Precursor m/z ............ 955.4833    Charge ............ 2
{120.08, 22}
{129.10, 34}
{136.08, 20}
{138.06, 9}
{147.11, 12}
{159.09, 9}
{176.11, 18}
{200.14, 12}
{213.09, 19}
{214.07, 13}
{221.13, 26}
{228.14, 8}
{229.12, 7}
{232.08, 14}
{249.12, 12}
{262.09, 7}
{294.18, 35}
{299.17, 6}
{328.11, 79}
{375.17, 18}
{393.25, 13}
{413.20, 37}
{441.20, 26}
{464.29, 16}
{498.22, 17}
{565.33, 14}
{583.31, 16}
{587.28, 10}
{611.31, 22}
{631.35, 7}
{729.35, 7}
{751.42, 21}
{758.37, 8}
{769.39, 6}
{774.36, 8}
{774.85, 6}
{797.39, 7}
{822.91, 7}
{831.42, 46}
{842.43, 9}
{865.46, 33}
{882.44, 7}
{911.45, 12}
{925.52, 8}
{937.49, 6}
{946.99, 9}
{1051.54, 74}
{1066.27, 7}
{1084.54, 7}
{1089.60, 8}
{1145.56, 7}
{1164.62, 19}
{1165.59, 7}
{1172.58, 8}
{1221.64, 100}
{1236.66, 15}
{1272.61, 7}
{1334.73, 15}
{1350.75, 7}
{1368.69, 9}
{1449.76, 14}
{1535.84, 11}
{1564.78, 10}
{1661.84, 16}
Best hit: FTPDDIGLWNWTAVFK (0.99)
Calculated mass: 1908.9410 Da
Matched intensity: 65%
Bond coverage: 14 of 15
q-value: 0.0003
Source protein: Carbohydrate binding family 6 (Celly_3114, F0RDX6)
Position in protein: 130-145
Cleavage: one end was not made by the enzyme
Assigned peaks:
{120.08, 22} imm F
{129.10, 34} y1-H2O
{136.08, 20} ?
{138.06, 9} ?
{147.11, 12} y1
{159.09, 9} imm W
{176.11, 18} ?
{200.14, 12} ?
{213.09, 19} int(PD)
{214.07, 13} ?
{221.13, 26} a2
{228.14, 8} ?
{229.12, 7} int(DI)
{232.08, 14} ?
{249.12, 12} b2
{262.09, 7} ?
{294.18, 35} y2
{299.17, 6} ?
{328.11, 79} int(PDD)
{375.17, 18} ?
{393.25, 13} y3
{413.20, 37} ?
{441.20, 26} int(PDDI)
{464.29, 16} y4
{498.22, 17} int(PDDIG)
{565.33, 14} y5
{583.31, 16} ?
{587.28, 10} ?
{611.31, 22} int(PDDIGL)
{631.35, 7} ?
{729.35, 7} ?
{751.42, 21} y6
{758.37, 8} ?
{769.39, 6} ?
{774.36, 8} ?
{774.85, 6} ?
{797.39, 7} ?
{822.91, 7} y14-NH3^2+
{831.42, 46} y14^2+
{842.43, 9} ?
{865.46, 33} y7
{882.44, 7} ?
{911.45, 12} ?
{925.52, 8} ?
{937.49, 6} ?
{946.99, 9} ?
{1051.54, 74} y8
{1066.27, 7} ?
{1084.54, 7} ?
{1089.60, 8} ?
{1145.56, 7} ?
{1164.62, 19} y9
{1165.59, 7} ?
{1172.58, 8} ?
{1221.64, 100} y10
{1236.66, 15} ?
{1272.61, 7} ?
{1334.73, 15} y11
{1350.75, 7} ?
{1368.69, 9} ?
{1449.76, 14} y12
{1535.84, 11} ?
{1564.78, 10} y13
{1661.84, 16} y14

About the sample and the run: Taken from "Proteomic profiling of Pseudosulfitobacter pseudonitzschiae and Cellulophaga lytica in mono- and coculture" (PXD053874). Species listed for the study: Cellulophaga lytica and Pseudosulfitobacter pseudonitzschiae. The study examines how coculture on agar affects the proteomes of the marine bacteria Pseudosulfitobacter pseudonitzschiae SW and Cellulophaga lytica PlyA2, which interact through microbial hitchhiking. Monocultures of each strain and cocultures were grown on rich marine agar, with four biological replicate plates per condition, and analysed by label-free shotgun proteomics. Conditions of this sample: material: cells from agar colonies; medium: RMAR agar (1.2% agar). Protein digestion was performed with trypsin. Spectra from Orbitrap Exploris 480, fragmentation method HCD.